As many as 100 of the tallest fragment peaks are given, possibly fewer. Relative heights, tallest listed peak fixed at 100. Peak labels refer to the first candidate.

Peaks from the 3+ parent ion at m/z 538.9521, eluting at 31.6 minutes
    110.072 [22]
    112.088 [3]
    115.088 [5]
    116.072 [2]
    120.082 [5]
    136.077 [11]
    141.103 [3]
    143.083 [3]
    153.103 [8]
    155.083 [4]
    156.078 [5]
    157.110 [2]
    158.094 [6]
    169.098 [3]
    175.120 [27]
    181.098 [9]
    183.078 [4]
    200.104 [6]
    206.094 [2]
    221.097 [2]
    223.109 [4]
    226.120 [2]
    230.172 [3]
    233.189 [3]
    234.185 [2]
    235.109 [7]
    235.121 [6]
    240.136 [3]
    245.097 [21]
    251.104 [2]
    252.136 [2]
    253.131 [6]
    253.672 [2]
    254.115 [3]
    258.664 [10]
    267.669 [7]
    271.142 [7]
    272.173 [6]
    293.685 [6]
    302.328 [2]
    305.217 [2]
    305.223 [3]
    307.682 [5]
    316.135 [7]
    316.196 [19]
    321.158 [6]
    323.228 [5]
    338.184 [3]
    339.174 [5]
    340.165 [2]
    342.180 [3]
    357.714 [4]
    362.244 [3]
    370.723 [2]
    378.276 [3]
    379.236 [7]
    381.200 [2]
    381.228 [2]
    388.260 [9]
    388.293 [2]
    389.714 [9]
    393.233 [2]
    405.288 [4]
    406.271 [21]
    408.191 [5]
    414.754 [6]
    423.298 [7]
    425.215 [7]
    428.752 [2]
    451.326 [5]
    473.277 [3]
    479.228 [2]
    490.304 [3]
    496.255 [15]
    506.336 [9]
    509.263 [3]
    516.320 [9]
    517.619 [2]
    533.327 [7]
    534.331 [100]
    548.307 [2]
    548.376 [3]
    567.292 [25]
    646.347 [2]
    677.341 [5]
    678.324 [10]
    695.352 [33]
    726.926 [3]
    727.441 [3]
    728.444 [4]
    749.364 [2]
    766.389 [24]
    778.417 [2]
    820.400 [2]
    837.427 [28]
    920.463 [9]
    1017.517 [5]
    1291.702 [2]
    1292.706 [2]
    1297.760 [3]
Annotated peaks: 175.120 = y1 +R, 338.184 = y2 +Y, 425.215 = y3 +S, 496.255 = y4 +A, 567.292 = y5 +A, 695.352 = y6 +Q, 766.389 = y7 +A, 837.427 = y8 +A, 778.417 = b4, 157.110 = y1-H2O, 158.094 = y1-NH3, 321.158 = y2-NH3, 408.191 = y3-NH3, 479.228 = y4-NH3, 677.341 = y6-H2O, 678.324 = y6-NH3, 339.174 = y6-H2O^2, 749.364 = y7-NH3, 820.400 = y8-NH3, 920.463 = y9-CH4SO, 1017.517 = y10-CH4SO, 517.619 = prec-CH4SO^3, 115.088 = AA-CO internal, 143.083 = AA internal, 200.104 = AQ internal, 223.109 = SY-CO internal, 226.120 = QP internal, 245.097 = PM(+15.99) internal, 251.104 = SY internal, 271.142 = AAQ internal, 316.135 = PM(+15.99)A internal, 342.180 = AAQA internal, 112.088 = immonium R-NH3, 136.077 = immonium Y, 305.217 = intact tag
Best candidate: (+304.21)-TQPM(+15.99)AAQAASYR - 0.99
Mods: a TMTpro tag on the N-terminus and oxidation on M4
Chemical formula: C62[13C]7H112N18[15N]2O22S
Mass error: +11.7 ppm
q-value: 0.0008
Source protein: RNA-binding protein 14 (Rbm14, Q8C2Q3)
Stretches of unproven order: T1-M4

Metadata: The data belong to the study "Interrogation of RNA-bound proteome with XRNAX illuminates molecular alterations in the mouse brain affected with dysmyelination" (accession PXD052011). Species: Mus musculus. Sample details: material: whole brain. Digestion enzyme: trypsin. Recorded with HCD fragmentation (instrument: Q Exactive HF-X).